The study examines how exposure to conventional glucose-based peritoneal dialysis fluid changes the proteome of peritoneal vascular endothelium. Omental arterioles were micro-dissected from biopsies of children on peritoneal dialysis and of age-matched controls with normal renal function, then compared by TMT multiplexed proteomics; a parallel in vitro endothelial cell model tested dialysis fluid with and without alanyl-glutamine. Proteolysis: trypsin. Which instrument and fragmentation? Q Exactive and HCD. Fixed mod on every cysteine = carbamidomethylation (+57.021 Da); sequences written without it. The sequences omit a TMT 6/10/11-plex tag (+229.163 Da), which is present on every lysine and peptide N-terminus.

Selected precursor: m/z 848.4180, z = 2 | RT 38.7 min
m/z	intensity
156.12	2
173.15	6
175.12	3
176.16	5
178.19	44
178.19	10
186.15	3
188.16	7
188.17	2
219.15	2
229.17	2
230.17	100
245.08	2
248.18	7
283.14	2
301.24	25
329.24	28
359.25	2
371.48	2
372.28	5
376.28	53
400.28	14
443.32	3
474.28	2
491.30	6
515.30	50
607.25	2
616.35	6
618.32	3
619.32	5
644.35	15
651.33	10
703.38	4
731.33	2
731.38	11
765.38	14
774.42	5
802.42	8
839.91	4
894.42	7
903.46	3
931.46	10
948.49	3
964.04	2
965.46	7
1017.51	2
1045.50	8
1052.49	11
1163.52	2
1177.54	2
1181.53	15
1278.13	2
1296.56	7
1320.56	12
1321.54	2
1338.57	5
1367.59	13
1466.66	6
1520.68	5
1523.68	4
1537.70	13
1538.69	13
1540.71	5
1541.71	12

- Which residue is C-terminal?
  K, lysine.

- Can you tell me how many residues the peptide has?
  Peptide length = 11 residues.

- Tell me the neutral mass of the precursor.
  1694.821 Da. Working: subtract the proton mass 1.00728 from the m/z, then multiply by 2.

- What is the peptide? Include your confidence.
  VADESAENCDK
Probability: 99%

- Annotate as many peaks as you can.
  376.28 [y1], 491.30 [y2], 651.33 [y3], 765.38 [y4], 894.42 [y5], 965.46 [y6], 1052.49 [y7], 1181.53 [y8], 1296.56 [y9], 1367.59 [y10], 329.24 [b1], 400.28 [b2], 515.30 [b3], 644.35 [b4], 731.38 [b5], 802.42 [b6], 931.46 [b7], 1045.50 [b8], 1320.56 [b10], 359.25 [y1-17], 474.28 [y2-17], 1163.52 [y8-18], 301.24 [a1], 372.28 [a2], 616.35 [a4], 703.38 [a5], 774.42 [a6], 903.46 [a7], 1017.51 [a8], 839.91 [p-17(2+)], 245.08 [internal DE], 230.17 [intact tag]

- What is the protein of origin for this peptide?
  Albumin (ALB, P02768), residues 78 to 88.